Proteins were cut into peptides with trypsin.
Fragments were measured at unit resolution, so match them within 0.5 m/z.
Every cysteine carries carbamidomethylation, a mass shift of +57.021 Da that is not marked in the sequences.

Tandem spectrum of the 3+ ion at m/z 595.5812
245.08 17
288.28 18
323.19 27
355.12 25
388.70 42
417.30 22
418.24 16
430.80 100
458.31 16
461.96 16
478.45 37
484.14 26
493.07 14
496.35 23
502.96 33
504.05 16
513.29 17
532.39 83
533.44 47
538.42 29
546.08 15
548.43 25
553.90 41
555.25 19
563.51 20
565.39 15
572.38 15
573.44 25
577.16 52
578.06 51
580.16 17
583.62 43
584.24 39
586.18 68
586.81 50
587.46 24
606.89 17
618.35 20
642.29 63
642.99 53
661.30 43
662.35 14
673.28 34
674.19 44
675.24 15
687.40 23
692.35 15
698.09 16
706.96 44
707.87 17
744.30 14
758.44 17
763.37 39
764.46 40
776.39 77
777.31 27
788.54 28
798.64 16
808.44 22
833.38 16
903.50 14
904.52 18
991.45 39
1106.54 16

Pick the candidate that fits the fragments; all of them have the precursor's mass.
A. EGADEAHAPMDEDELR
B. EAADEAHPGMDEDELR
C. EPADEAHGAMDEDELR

Candidate A.

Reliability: 99%
Peak assignments: 288.28 -> y2 | 355.12 -> b4-H2O | 388.70 -> y6^2 | 417.30 -> y3 | 484.14 -> b5-H2O | 496.35 -> b10-H2O^2 | 502.96 -> y8^2 | 532.39 -> y4 | 538.42 -> y9^2 | 553.90 -> b11-H2O^2 | 555.25 -> b6-H2O | 573.44 -> b6 | 606.89 -> y10^2 | 618.35 -> b12-H2O^2 | 642.29 -> y11^2 | 661.30 -> y5 | 662.35 -> y5+i | 692.35 -> b7-H2O | 706.96 -> y12^2 | 758.44 -> y6-H2O | 764.46 -> y13^2 | 776.39 -> y6 | 777.31 -> y6+i